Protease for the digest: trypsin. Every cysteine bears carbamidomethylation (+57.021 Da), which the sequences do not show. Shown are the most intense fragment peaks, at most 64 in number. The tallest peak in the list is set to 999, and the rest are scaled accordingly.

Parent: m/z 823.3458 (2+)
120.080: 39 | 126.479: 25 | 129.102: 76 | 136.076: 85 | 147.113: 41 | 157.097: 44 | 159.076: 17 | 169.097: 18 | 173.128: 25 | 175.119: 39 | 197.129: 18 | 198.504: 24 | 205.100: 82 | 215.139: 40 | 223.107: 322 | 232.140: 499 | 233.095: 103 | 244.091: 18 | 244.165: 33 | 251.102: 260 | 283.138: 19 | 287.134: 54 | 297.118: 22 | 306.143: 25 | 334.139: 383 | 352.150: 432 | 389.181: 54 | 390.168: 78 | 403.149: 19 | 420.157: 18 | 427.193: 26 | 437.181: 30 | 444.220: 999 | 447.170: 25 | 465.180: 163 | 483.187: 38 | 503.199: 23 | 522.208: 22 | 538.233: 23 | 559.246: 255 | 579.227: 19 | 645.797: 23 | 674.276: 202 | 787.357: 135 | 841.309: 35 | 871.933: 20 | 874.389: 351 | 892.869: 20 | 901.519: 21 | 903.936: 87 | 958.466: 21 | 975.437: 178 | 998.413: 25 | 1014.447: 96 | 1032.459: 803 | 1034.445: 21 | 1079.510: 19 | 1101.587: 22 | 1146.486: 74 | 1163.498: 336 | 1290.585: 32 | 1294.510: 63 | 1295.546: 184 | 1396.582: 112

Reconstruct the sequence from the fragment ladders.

The precursor appears at m/z 823.3458 with charge 2+; its neutral mass is 1644.677 Da.

y fragments, read from the C-terminus, starting with one water and one proton (19.018):
y1 175.119: +156.101 = R
y2 232.140: +57.021 = G
y4 444.220: +212.080 = a gap that could be D + P
y5 559.246: +115.026 = D
y6 674.276: +115.030 = D
y7 787.357: +113.081 = L/I
y8 874.389: +87.032 = S
y9 975.437: +101.048 = T
y10 1032.459: +57.022 = G
y11 1163.498: +131.039 = M
End of the y ladder to MH+: 482.19 = a gap, not read here

b series (read from the N-terminus; start 1.007, a proton):
b2 251.102: +250.095 = a gap that could be S + Y
b3 352.150: +101.048 = T
b4 483.187: +131.037 = M

The steps fix [gap 250.095]TMMGTSLDD[gap 212.080]GR, where a mass stands for residues that they leave open. Leu and Ile weigh the same, so both are written L.

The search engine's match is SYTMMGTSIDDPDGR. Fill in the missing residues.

SY accounts for the 250.095 gap (calc. 250.095).
PD accounts for the 212.080 gap (calc. 212.080).
The peptide's calculated mass is 1644.676 Da.

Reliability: secure, 99%
Interpreted peaks:
| m/z | ion |
|---|---|
| 136.076 | imm(Y) |
| 159.076 | internal GT |
| 175.119 | y1+ |
| 205.100 | internal TM-CO |
| 223.107 | a2+ |
| 232.140 | y2+ |
| 233.095 | internal TM |
| 251.102 | b2+ |
| 334.139 | b3-H2O+ |
| 352.150 | b3+ |
| 427.193 | y4-NH3+ |
| 444.220 | y4+ |
| 465.180 | b4-H2O+ |
| 483.187 | b4+ |
| 559.246 | y5+ |
| 674.276 | y6+ |
| 787.357 | y7+ |
| 874.389 | y8+ |
| 975.437 | y9+ |
| 1014.447 | y10-H2O+ |
| 1032.459 | y10+ |
| 1163.498 | y11+ |